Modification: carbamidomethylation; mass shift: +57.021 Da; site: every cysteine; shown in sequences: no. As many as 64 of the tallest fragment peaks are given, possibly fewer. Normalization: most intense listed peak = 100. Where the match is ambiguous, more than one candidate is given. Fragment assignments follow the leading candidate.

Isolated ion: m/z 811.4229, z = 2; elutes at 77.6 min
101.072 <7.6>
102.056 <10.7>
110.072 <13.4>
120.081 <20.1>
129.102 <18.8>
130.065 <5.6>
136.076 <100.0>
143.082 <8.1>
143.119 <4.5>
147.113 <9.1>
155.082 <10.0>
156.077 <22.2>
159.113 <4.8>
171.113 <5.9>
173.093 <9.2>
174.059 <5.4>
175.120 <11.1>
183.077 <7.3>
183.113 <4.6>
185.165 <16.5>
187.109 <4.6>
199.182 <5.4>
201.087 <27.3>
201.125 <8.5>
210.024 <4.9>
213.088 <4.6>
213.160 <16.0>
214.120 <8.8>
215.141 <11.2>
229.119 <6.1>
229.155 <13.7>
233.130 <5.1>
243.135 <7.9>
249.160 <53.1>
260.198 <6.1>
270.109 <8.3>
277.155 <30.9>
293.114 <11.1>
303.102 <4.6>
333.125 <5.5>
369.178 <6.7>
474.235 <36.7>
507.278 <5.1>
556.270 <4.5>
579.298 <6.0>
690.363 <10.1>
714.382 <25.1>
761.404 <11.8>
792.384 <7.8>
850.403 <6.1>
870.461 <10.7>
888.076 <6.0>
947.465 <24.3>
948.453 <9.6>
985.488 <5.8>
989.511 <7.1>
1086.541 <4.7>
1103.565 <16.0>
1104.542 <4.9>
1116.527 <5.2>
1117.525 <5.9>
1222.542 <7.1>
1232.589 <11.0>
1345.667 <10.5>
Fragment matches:
imm. E	102.056
y1-H2O	129.102
imm. Y	136.076
y1	147.113
a2	249.160
y2	260.198
b2	277.155
y6	690.363
y7	761.404
y9	989.511
y10-NH3	1086.541
y10	1103.565
y11	1232.589
y12	1345.667
Candidate: YILENDLATEAELK, 0.99
Formula: C72H116N16O26
Precursor mass error: +4.1 ppm
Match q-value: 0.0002
Protein's organism: Marchantia polymorpha
Neutral mass: 1620.831 Da
Stretches of unproven order: Y1-I2, D6-L7, T9-E12

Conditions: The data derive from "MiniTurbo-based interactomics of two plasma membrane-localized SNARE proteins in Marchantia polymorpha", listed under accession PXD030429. Taxon: Marchantia polymorpha. The enzyme used for digestion was trypsin. The instrument was Q Exactive, and the fragmentation method was HCD.